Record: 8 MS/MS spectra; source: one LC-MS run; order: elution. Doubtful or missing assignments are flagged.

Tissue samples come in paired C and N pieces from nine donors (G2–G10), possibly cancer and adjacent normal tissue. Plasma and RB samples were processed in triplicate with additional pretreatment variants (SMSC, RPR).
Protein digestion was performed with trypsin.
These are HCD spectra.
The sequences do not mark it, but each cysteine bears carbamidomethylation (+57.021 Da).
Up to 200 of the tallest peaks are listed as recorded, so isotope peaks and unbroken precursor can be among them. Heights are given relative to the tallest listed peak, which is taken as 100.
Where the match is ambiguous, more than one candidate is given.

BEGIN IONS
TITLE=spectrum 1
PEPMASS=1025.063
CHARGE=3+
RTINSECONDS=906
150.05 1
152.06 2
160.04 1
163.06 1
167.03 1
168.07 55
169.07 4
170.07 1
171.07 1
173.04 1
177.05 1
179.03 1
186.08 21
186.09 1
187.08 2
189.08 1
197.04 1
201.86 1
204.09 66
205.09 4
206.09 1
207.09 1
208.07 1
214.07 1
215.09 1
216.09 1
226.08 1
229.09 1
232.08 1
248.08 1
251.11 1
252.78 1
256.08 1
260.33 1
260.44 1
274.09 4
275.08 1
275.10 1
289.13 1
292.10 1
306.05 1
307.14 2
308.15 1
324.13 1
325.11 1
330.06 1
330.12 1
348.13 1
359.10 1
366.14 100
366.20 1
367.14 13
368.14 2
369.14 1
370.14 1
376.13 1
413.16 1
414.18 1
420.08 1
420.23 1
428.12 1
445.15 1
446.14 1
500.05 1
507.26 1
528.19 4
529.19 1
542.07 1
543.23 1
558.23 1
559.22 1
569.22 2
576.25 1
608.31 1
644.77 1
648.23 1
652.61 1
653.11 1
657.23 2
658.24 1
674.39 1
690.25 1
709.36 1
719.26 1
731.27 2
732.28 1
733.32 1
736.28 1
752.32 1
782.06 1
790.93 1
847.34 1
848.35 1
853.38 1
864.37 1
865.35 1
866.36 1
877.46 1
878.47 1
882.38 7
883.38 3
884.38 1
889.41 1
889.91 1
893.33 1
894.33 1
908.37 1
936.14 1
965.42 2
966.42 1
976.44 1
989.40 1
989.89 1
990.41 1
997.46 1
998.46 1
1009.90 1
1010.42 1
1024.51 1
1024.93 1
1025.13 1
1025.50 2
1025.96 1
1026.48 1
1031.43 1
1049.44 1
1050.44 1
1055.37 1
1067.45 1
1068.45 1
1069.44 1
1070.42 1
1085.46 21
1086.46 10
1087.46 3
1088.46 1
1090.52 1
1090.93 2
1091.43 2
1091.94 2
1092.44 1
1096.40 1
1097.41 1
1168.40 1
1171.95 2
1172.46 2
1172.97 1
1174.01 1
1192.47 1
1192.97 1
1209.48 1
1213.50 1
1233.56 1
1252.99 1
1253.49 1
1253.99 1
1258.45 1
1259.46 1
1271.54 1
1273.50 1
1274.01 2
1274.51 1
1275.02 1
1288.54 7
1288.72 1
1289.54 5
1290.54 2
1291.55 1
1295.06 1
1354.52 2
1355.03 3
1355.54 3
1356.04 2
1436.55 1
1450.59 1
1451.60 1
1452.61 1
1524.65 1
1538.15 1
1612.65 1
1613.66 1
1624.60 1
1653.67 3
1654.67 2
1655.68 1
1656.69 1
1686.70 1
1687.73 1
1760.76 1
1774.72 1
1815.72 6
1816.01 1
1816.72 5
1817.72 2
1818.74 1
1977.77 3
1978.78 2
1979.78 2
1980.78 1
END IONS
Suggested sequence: CNTSLCK carrying about 2191 Da of N-glycan of unsettled composition, probability 90%
Marked peaks:
HexNAc-2H2O 168.07
HexNAc-2H2O 13C 169.07
HexNAc-2H2O 13C2 170.07
HexNAc-H2O 186.08
HexNAc-H2O 13C 187.08
HexNAc 204.09
HexNAc 13C 205.09
HexNAc 13C2 206.09
y2-H2O 289.13
y2 307.14
y2 13C 308.15
HexHexNAc 366.14
HexHexNAc 13C 367.14
HexHexNAc 13C2 368.14
y4 507.26
Hex2HexNAc 528.19
Hex2HexNAc 13C 529.19
Y0 882.38
Y0 13C 883.38
Y0 13C2 884.38
Y1 1085.46
Y1 13C 1086.46
Y1 13C2 1087.46
Y1 13C3 1088.46
Y2 1288.54
Y2 13C 1289.54
Y2 13C2 1290.54
Y2 13C3 1291.55
Y3 1450.59
Y3 13C 1451.60
Y3 13C2 1452.61
Y4 1612.65
Y4 13C 1613.66

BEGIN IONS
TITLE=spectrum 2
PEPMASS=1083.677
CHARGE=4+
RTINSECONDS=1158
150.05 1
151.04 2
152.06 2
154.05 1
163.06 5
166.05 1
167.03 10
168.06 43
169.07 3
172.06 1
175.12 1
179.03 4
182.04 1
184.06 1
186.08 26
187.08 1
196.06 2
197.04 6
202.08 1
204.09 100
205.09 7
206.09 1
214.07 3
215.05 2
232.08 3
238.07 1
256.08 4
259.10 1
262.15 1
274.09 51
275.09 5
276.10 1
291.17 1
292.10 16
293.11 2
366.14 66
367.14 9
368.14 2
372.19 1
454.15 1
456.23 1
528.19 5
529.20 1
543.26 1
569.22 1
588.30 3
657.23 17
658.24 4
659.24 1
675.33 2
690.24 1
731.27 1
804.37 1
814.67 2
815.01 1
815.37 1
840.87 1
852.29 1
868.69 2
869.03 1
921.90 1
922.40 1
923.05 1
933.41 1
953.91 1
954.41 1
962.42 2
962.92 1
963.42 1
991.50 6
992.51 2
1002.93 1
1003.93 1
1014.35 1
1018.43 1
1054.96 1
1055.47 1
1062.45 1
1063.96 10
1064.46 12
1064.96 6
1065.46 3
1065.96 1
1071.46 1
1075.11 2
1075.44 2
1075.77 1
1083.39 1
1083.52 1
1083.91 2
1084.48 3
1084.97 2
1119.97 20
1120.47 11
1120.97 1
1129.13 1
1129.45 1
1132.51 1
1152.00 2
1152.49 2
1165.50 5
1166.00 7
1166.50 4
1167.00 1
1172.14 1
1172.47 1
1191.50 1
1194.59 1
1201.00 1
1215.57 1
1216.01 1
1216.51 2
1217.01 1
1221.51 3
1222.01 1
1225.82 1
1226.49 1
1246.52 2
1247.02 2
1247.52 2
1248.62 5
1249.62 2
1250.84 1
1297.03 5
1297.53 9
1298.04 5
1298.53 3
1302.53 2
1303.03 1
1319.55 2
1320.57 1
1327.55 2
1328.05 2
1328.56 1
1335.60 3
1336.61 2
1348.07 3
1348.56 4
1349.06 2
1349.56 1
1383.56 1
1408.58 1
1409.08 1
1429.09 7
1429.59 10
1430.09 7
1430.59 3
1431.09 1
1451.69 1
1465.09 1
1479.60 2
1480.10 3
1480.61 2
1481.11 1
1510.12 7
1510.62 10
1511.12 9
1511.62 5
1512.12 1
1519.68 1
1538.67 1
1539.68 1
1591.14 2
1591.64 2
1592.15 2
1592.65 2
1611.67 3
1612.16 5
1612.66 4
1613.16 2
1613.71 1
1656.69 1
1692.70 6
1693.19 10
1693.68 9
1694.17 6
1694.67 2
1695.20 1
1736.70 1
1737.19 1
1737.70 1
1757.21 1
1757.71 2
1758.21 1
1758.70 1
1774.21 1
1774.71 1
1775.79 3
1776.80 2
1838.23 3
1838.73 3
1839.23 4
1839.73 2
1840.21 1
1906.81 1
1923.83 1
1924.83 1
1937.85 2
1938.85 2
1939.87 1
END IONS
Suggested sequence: ENGTDTVQEEEESPAEGSK, glycosylated (about 2296 Da of glycan, composition uncertain), probability 90%
Marked peaks:
HexNAc-2H2O 168.06
HexNAc-2H2O 13C 169.07
HexNAc-H2O 186.08
HexNAc-H2O 13C 187.08
HexNAc 204.09
HexNAc 13C 205.09
HexNAc 13C2 206.09
y3 291.17
HexHexNAc 366.14
HexHexNAc 13C 367.14
HexHexNAc 13C2 368.14
Hex2HexNAc 528.19
Hex2HexNAc 13C 529.20
y6 588.30
y7 675.33
Y2³⁺ 814.67
Y2³⁺ 13C 815.01
Y3³⁺ 868.69
Y3³⁺ 13C 869.03
y9 933.41
Y0²⁺ 1018.43
y10 1062.45
Y1²⁺ 1119.97
Y1²⁺ 13C 1120.47
Y1²⁺ 13C2 1120.97
Y2²⁺ 1221.51
Y2²⁺ 13C 1222.01
y12-NH3 1302.53
y12 1319.55
y12 13C 1320.57
Y4²⁺ 1383.56

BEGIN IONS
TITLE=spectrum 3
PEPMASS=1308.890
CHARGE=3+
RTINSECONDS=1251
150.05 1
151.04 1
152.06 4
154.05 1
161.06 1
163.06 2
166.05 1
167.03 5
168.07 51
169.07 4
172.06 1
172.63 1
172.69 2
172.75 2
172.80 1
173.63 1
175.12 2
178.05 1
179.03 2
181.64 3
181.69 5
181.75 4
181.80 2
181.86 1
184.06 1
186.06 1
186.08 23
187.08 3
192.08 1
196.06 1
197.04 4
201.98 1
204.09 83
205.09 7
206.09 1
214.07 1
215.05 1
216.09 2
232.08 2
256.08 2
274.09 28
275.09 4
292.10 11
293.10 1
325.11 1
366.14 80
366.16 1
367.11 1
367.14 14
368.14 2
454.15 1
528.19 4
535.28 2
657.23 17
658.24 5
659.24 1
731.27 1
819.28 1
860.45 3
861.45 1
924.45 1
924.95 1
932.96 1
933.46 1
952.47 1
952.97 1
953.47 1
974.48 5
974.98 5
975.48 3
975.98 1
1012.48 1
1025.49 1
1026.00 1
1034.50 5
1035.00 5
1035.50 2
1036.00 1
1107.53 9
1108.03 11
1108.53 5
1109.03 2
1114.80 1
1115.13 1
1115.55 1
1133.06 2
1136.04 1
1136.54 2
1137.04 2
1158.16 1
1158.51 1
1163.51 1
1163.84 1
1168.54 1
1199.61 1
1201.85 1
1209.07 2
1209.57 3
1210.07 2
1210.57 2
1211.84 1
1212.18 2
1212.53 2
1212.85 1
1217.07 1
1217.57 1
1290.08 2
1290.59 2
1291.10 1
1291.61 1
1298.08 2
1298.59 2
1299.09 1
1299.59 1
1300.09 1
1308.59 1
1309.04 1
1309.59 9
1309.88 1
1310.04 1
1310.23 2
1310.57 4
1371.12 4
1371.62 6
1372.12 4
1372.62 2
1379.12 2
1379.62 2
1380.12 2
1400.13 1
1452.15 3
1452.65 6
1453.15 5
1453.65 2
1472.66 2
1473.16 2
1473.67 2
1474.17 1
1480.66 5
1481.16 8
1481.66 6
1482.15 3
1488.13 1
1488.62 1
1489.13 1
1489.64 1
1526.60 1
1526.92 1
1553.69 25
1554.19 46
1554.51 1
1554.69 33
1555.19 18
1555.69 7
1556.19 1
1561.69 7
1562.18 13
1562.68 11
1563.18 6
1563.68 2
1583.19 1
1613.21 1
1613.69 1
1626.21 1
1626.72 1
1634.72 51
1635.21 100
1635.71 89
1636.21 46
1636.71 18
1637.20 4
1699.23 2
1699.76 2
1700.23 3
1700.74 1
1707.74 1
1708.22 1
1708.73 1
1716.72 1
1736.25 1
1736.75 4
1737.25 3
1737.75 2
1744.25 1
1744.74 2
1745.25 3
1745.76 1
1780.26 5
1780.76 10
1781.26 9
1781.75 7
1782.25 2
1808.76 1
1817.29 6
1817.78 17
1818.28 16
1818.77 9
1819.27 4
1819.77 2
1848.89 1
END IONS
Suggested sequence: unassigned

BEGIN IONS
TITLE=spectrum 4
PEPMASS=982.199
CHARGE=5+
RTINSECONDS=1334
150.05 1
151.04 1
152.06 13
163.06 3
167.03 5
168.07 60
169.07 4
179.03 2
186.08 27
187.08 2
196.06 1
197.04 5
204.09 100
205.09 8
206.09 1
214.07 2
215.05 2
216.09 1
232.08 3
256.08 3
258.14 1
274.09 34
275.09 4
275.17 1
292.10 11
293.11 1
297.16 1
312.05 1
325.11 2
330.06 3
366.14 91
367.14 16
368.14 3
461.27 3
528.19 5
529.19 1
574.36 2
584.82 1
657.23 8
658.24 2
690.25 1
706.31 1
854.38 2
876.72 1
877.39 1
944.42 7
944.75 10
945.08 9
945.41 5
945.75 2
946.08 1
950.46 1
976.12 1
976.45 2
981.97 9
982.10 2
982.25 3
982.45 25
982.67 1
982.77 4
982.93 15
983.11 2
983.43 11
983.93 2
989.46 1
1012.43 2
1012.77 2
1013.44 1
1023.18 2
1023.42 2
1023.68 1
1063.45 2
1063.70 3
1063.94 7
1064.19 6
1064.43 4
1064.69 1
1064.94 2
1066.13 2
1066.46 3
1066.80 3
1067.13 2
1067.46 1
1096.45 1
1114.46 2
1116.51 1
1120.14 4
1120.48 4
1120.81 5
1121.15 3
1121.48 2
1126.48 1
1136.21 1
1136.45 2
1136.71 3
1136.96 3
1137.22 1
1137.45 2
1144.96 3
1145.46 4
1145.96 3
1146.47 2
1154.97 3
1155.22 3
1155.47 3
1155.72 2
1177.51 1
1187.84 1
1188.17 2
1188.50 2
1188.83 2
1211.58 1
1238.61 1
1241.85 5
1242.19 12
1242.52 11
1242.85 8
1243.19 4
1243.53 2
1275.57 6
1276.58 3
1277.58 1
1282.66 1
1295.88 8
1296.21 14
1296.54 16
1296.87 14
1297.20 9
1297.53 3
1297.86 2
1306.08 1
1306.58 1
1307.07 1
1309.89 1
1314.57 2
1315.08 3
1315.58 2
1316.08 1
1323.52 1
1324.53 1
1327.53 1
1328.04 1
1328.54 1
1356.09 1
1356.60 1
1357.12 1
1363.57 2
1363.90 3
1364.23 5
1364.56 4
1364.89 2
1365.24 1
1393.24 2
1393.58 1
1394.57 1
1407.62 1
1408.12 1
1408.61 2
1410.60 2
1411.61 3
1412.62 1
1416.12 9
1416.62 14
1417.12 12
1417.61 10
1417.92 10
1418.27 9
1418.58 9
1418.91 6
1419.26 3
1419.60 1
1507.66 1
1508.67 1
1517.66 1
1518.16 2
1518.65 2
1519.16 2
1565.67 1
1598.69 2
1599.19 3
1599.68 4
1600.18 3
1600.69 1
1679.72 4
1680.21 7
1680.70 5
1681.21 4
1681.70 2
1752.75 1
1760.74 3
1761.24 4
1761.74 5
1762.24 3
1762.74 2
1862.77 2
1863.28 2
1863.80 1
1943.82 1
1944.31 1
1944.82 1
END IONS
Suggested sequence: WGHSECGHKEDAAVN(HexNAc5Hex6NeuAc1)CTDISVQK, probability 90%
PTMs: an N-glycan of composition HexNAc5Hex6NeuAc1 on N15
Order taken from the database: W1-D11, A12-N15, C16-D18, S20-V21, Q22-K23
Marked peaks:
HexNAc-2H2O 168.07
HexNAc-2H2O 13C 169.07
HexNAc-H2O 186.08
HexNAc-H2O 13C 187.08
HexNAc 204.09
HexNAc 13C 205.09
HexNAc 13C2 206.09
y2-NH3 258.14
NeuAc-H2O 274.09
NeuAc-H2O 13C 275.09
y2 275.17
NeuAc 292.10
NeuAc 13C 293.11
HexHexNAc 366.14
HexHexNAc 13C 367.14
HexHexNAc 13C2 368.14
y4 461.27
Hex2HexNAc 528.19
Hex2HexNAc 13C 529.19
y5 574.36
HexHexNAcNeuAc 657.23
HexHexNAcNeuAc 13C 658.24
Y0³⁺ 876.72
Y1³⁺ 944.42
Y1³⁺ 13C 944.75
Y1³⁺ 13C2 945.08
Y1³⁺ 13C3 945.41
y8 950.46
Y3³⁺ 1066.13
Y3³⁺ 13C 1066.46
Y3³⁺ 13C2 1066.80
Y3³⁺ 13C3 1067.13
Y4³⁺ 1120.14
Y4³⁺ 13C 1120.48
Y4³⁺ 13C2 1120.81
Y4³⁺ 13C3 1121.15
Y0²⁺ 1314.57
Y0²⁺ 13C 1315.08
Y0²⁺ 13C2 1315.58
Y0²⁺ 13C3 1316.08
b11 1323.52
b11 13C 1324.53
Y1²⁺ 1416.12
Y1²⁺ 13C 1416.62
Y1²⁺ 13C2 1417.12
Y1²⁺ 13C3 1417.61
Y2²⁺ 1517.66
Y2²⁺ 13C 1518.16
Y3²⁺ 1598.69
Y3²⁺ 13C 1599.19
Y3²⁺ 13C2 1599.68
Y3²⁺ 13C3 1600.18
Y4²⁺ 1679.72
Y4²⁺ 13C 1680.21
Y4²⁺ 13C2 1680.70
Y4²⁺ 13C3 1681.21
Y5²⁺ 1760.74
Y5²⁺ 13C 1761.24
Y5²⁺ 13C2 1761.74
Y5²⁺ 13C3 1762.24

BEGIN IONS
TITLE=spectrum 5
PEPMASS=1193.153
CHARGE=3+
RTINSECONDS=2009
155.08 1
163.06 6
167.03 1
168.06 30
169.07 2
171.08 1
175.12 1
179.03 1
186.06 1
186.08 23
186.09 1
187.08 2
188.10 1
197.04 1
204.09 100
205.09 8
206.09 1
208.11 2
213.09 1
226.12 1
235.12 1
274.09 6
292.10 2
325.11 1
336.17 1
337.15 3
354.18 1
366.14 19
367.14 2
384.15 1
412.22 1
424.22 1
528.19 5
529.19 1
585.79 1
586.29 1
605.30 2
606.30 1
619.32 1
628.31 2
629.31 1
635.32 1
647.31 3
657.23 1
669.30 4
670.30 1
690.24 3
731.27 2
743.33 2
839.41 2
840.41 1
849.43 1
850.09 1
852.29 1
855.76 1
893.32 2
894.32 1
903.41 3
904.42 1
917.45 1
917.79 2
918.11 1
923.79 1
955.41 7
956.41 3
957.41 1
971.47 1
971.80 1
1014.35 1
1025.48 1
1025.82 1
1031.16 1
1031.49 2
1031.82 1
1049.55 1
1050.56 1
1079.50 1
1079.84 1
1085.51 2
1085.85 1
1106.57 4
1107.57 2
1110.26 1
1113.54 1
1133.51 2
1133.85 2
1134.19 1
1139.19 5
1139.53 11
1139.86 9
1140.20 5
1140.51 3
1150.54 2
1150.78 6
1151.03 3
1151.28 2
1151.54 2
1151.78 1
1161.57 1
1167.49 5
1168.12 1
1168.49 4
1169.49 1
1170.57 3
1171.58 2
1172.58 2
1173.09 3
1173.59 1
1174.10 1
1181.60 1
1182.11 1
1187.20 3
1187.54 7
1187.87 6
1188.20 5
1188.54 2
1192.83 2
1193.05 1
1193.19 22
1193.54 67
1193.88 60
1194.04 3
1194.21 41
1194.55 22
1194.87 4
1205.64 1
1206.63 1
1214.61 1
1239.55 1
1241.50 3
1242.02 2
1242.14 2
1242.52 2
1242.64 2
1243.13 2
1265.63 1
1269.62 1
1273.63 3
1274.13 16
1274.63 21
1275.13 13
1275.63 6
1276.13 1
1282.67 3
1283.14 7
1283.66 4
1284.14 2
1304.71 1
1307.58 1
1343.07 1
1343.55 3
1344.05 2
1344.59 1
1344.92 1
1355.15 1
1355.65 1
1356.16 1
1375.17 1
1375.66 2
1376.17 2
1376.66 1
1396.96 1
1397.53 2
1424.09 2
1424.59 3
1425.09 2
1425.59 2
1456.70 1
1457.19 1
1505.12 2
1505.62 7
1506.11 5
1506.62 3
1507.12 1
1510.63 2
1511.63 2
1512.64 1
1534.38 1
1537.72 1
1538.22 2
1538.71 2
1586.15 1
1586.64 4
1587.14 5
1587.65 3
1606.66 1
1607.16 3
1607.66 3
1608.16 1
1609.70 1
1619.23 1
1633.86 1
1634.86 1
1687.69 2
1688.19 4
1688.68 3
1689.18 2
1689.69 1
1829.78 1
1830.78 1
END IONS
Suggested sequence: NATYGYVLDDPDPDDGFNYK carrying about 1298 Da of N-glycan of unsettled composition, probability 90%
Marked peaks:
HexNAc-2H2O 168.06
HexNAc-2H2O 13C 169.07
HexNAc-H2O 186.08
HexNAc-H2O 13C 187.08
HexNAc 204.09
HexNAc 13C 205.09
HexNAc 13C2 206.09
int DP 213.09
HexHexNAc 366.14
HexHexNAc 13C 367.14
int YGY 384.15
y3 424.22
Hex2HexNAc 528.19
Hex2HexNAc 13C 529.19
y5 628.31
y5 13C 629.31
y6 743.33
y8 955.41
y8 13C 956.41
y8 13C2 957.41
y10 1167.49
y10 13C 1168.49
y10 13C2 1169.49
Y2²⁺ 1343.07
y12 1397.53
Y3²⁺ 1424.09
Y3²⁺ 13C 1424.59
Y3²⁺ 13C2 1425.09
Y3²⁺ 13C3 1425.59
Y4²⁺ 1505.12
Y4²⁺ 13C 1505.62
Y4²⁺ 13C2 1506.11
Y4²⁺ 13C3 1506.62
y13 1510.63
y13 13C 1511.63
y13 13C2 1512.64
Y5²⁺ 1586.15
Y5²⁺ 13C 1586.64
Y5²⁺ 13C2 1587.14
Y5²⁺ 13C3 1587.65
y16 1829.78
y16 13C 1830.78

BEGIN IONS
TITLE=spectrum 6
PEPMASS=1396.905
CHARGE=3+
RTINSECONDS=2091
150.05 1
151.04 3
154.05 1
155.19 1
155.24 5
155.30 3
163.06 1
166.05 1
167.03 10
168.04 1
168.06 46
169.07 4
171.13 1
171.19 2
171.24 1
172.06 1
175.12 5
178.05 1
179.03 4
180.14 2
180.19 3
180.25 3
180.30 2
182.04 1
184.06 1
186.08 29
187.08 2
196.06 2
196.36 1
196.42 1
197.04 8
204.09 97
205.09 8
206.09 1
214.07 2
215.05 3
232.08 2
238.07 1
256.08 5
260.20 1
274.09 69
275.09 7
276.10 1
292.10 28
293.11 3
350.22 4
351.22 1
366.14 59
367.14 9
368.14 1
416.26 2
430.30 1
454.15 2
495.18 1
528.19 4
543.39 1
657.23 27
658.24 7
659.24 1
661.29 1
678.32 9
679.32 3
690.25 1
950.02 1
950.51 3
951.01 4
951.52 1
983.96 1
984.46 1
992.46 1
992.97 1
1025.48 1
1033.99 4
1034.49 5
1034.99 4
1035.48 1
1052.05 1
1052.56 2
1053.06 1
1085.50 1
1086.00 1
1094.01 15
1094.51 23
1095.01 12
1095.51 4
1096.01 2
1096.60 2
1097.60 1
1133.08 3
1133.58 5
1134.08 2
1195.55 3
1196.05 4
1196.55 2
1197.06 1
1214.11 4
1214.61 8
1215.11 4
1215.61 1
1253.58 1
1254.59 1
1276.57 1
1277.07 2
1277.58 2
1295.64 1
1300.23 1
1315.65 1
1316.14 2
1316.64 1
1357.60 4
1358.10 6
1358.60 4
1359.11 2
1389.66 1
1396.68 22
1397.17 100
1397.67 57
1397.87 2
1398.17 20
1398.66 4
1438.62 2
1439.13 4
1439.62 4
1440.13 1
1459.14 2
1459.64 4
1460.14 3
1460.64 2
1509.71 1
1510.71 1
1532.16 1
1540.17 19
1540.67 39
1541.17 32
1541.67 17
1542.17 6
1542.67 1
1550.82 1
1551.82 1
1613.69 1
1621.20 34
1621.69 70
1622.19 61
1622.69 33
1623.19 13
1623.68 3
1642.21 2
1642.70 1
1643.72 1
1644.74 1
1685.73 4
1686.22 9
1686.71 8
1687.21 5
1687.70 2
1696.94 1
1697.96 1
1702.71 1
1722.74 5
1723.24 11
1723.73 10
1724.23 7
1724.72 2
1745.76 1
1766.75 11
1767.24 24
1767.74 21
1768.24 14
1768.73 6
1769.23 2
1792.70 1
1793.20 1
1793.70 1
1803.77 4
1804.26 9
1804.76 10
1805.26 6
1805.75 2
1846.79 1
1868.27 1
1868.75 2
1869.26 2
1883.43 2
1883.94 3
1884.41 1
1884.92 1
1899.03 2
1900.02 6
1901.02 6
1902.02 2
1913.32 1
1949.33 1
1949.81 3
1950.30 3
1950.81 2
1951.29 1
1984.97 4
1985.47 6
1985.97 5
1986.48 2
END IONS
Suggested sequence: none found

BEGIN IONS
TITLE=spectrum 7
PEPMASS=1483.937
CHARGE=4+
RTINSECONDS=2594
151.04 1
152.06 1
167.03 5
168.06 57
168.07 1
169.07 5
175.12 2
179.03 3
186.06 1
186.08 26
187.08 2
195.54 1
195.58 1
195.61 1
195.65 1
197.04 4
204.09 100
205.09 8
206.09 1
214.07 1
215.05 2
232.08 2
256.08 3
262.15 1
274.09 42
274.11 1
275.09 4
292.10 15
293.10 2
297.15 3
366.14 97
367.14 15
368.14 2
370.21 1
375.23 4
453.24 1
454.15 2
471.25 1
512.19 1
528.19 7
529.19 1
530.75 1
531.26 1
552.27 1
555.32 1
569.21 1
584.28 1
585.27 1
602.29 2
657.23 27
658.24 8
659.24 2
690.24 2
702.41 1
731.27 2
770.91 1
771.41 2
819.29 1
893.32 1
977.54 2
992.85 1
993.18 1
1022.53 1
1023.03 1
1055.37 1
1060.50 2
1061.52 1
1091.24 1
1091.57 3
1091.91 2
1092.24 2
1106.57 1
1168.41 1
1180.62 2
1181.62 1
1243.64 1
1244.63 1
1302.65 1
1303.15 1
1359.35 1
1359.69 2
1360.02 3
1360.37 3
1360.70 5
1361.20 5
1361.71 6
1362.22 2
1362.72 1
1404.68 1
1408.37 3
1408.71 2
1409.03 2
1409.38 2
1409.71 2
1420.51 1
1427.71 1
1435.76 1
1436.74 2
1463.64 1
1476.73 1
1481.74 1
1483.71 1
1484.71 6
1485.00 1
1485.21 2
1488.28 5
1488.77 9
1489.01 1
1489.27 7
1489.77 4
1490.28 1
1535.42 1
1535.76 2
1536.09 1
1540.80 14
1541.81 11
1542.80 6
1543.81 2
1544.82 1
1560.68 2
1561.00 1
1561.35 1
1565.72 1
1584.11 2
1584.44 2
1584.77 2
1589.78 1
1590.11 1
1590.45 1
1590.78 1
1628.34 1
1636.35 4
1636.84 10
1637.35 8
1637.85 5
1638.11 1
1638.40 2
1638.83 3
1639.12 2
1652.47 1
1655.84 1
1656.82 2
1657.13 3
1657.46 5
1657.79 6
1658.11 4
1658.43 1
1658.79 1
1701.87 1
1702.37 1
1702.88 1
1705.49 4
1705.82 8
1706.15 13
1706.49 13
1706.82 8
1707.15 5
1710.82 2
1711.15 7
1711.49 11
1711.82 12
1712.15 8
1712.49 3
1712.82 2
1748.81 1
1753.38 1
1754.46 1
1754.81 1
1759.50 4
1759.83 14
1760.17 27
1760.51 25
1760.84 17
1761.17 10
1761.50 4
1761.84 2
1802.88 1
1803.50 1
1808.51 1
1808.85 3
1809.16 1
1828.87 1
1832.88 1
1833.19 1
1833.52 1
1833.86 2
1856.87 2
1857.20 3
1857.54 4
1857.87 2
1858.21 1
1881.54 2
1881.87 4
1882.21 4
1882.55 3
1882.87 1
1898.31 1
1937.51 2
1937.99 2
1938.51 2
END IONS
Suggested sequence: no peptide assigned

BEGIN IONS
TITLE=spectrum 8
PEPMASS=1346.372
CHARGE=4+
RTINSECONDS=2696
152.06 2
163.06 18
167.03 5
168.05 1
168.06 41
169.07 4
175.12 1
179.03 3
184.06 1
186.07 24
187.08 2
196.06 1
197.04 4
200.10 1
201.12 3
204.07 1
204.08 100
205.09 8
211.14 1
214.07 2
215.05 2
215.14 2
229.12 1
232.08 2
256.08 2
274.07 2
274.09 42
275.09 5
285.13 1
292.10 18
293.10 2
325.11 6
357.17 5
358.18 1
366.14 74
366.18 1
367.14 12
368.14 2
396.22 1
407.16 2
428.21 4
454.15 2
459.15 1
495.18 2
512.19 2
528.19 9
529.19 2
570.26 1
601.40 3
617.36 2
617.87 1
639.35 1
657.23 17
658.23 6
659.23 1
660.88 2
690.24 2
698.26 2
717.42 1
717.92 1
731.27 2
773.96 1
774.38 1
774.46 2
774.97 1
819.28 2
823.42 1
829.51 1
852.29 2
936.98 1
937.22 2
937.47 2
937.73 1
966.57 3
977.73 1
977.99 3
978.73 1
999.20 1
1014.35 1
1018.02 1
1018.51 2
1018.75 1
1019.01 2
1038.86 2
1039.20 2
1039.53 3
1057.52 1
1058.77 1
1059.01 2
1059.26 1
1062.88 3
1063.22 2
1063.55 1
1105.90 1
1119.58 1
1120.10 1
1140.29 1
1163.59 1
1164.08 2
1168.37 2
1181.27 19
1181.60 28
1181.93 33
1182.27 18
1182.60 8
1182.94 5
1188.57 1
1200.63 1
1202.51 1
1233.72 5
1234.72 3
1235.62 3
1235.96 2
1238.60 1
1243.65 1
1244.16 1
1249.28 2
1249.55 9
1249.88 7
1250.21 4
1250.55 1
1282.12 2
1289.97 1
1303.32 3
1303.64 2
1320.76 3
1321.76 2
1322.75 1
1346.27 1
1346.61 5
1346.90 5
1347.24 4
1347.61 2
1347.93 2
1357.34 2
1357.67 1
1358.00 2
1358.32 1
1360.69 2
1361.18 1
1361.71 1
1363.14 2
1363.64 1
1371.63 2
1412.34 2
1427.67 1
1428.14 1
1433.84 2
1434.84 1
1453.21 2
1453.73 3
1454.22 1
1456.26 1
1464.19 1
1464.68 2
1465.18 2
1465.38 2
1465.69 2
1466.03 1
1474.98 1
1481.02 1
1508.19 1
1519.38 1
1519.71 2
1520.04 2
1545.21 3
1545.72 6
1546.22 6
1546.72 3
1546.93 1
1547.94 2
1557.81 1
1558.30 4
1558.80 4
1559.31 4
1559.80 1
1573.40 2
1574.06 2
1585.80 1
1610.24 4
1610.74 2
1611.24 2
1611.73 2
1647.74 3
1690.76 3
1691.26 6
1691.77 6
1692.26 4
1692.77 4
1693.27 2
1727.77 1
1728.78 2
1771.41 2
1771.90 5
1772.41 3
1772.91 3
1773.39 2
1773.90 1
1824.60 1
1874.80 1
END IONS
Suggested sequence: DLQAPLGQSFSCSNSSIILSPAVHLDLLSLR, glycosylated (about 2044 Da of glycan, composition uncertain), probability 90%
Marked peaks:
HexNAc-2H2O 168.06
HexNAc-2H2O 13C 169.07
HexNAc-H2O 186.07
HexNAc-H2O 13C 187.08
int QA 200.10
a2 201.12
HexNAc 204.08
HexNAc 13C 205.09
int PL 211.14
b2 229.12
NeuAc-H2O 274.09
NeuAc-H2O 13C 275.09
NeuAc 292.10
NeuAc 13C 293.10
b3 357.17
b3 13C 358.18
HexHexNAc 366.14
HexHexNAc 13C 367.14
HexHexNAc 13C2 368.14
int PLGQ 396.22
b4 428.21
HexHexNAcFuc 512.19
Hex2HexNAc 528.19
Hex2HexNAc 13C 529.19
y5 601.40
y11²⁺ 617.36
y11²⁺ 13C 617.87
HexHexNAcNeuAc 657.23
HexHexNAcNeuAc 13C 658.23
HexHexNAcNeuAc 13C2 659.23
y12²⁺ 660.88
y14²⁺ 773.96
y14²⁺ 13C 774.46
y14²⁺ 13C2 774.97
y7 829.51
Y2⁴⁺ 936.98
y8 966.57
b10 1057.52
Y1³⁺ 1181.27
Y1³⁺ 13C 1181.60
Y1³⁺ 13C2 1181.93
Y1³⁺ 13C3 1182.27
y11 1233.72
y11 13C 1234.72
y12 1320.76
y12 13C 1321.76
y13 1433.84
y13 13C 1434.84
Y1²⁺ 1771.41
Y1²⁺ 13C 1771.90
Y1²⁺ 13C2 1772.41
Y1²⁺ 13C3 1772.91